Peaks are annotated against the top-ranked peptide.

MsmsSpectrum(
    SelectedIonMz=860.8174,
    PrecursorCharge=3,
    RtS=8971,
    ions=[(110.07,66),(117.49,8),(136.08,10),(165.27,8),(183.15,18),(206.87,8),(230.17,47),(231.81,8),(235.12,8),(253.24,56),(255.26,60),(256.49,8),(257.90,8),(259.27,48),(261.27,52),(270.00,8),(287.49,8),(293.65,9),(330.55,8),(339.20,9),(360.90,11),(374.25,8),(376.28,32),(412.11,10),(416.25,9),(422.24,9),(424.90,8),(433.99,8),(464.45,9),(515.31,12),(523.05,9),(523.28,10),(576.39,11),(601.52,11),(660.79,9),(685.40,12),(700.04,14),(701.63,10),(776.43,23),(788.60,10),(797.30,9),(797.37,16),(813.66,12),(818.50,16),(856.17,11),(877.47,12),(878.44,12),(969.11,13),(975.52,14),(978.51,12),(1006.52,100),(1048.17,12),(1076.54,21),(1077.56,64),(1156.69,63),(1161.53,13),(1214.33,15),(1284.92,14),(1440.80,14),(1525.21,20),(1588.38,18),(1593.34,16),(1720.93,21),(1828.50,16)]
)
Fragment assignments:
1006.52	b6+
110.07	imm H
1077.56	b7+
1156.69	y9+
230.17	tag ion
376.28	y1+
776.43	b4+
818.50	y6+
515.31	b2+
877.47	b5+
576.39	y3+
416.25	b1+
339.20	int. PIQ
Plausible peptides:
1. [TMT6plex]-WVFNTEAHPLPIQGANTVK[TMT6plex] 0.99
Modifications: a TMT 6/10/11-plex tag on the N-terminus and a TMT 6/10/11-plex tag on K19; Calculated mass: 2579.4266 Da; Matched intensity: 38%; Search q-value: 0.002; Stretches of unproven order: F3-N4, H8-L10, P11-Q13, G14-N16, T17-V18

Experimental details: Sample: Mytilus galloprovincialis. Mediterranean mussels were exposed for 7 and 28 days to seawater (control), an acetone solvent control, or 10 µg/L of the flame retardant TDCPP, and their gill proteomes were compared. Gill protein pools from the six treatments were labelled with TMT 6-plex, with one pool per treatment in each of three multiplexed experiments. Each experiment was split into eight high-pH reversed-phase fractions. Sample details: run type: fraction series; material: gills; mixed conditions: control, solvent control (acetone) and TDCPP 10 µg/L at 7 and 28 days; extract: high pH reversed-phase peptide fraction; fraction: fraction 7. Enzyme: trypsin. The instrument was LTQ Orbitrap Elite.